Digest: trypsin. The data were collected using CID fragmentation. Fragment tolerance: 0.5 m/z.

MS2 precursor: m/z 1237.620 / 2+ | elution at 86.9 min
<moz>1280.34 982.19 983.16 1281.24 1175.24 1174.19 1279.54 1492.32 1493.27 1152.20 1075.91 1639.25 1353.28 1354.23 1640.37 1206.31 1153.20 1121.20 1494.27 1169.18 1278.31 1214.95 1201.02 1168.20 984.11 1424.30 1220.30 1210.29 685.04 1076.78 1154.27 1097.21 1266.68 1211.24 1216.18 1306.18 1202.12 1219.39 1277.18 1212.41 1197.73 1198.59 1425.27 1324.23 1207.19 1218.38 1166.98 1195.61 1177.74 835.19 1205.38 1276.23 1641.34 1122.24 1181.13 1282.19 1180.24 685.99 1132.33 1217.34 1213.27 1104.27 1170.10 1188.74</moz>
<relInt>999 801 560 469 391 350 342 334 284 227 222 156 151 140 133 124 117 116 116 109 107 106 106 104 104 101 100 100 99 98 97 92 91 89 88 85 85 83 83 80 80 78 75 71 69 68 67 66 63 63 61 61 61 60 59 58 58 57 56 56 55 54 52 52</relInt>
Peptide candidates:
#1 IPLPEWVSQAGQADPSIFFTDR [probable]
Modified residues: none | Calculated mass: 2473.2278 Da | Share of listed intensity explained: 37% | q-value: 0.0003
Peak assignments: {"y5": 685.04, "y5 isotope": 685.99, "b7": 835.19, "y8": 982.19, "y8 isotope": 983.16, "y19^2": 1075.91, "y9": 1097.21, "b10-NH3": 1104.27, "b10": 1121.20, "b10 isotope": 1122.24, "y20^2": 1132.33, "y10": 1168.20, "y11-H2O or a12": 1278.31, "b12": 1306.18, "y12": 1353.28, "y12 isotope": 1354.23, "y13": 1424.30, "y13 isotope": 1425.27, "b14": 1492.32, "b14 isotope": 1493.27}